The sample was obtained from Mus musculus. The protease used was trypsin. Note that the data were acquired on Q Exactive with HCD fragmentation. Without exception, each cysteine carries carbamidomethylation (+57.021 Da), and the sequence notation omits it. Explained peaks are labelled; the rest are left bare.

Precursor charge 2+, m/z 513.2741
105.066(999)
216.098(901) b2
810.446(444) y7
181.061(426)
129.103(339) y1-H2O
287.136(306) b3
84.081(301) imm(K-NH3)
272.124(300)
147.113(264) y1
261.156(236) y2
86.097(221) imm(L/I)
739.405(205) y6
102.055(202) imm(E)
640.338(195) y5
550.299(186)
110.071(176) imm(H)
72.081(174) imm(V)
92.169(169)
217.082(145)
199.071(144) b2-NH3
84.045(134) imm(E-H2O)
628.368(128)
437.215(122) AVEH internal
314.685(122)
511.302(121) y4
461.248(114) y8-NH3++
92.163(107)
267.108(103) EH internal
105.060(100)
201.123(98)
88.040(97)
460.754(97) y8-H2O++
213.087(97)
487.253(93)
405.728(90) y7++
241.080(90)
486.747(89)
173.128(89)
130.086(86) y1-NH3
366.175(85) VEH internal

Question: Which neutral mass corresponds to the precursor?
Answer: Applying (m/z − 1.00728) × 2 yields 1024.534 Da.

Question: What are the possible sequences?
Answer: SQAVEHINK (almost certain, 99%)